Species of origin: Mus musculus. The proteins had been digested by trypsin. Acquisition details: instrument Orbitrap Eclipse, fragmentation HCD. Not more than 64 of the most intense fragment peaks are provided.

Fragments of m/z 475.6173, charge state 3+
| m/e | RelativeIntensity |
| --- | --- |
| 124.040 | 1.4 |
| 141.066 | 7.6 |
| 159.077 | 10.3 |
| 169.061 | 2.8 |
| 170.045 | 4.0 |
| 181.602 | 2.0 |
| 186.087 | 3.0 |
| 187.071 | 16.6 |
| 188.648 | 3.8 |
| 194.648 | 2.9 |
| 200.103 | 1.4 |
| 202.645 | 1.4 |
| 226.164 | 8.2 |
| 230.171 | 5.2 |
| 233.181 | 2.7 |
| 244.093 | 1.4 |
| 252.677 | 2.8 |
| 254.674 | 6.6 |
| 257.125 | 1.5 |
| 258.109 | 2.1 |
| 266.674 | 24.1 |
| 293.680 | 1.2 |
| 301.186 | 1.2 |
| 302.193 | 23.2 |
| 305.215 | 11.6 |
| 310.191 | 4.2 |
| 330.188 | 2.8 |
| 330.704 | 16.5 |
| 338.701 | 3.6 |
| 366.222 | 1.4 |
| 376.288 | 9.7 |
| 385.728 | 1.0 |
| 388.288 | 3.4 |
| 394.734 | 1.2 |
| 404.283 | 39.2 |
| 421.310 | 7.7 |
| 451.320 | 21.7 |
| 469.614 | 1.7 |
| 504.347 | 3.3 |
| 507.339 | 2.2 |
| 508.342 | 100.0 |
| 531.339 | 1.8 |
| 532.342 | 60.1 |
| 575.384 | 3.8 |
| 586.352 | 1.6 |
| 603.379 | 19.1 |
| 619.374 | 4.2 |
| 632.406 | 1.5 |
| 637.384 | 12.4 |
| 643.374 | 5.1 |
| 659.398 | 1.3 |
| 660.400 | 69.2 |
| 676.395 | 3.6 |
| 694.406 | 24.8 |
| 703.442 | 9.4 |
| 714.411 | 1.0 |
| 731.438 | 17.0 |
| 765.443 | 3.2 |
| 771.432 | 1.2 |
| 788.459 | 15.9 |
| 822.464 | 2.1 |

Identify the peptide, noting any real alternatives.
1. [+304.2071]-VQAGAGEGK[+304.2071] | 0.99

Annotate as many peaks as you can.
159.077  int GE-CO
169.061  int GE-H2O
186.087  int GAG
187.071  int GE
200.103  int QA
226.164  y1 2+
244.093  int GEG
254.674  y2 2+
257.125  int QAG
258.109  int AGE
305.215  cleaved tag
310.191  y3-H2O 2+
338.701  y4-H2O 2+
376.288  a1
404.283  b1
451.320  y1
469.614  precursor-H2O 3+
504.347  a2
508.342  y2
532.342  b2
575.384  a3
586.352  b3-NH3
603.379  b3
619.374  y3-H2O
632.406  a4
637.384  y3
643.374  b4-NH3
660.400  b4
676.395  y4-H2O
694.406  y4
703.442  a5
714.411  b5-NH3
731.438  b5
765.443  y5
771.432  b6-NH3
788.459  b6
822.464  y6

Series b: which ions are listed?
b1, b2, b3, b4, b5 and b6.

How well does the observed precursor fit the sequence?
The computed m/z is 475.6166; the error is therefore +1.4 ppm.

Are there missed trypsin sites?
None.

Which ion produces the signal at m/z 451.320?
At m/z 451.320 the ion is y1, which denotes the last residue (K), charge 1+.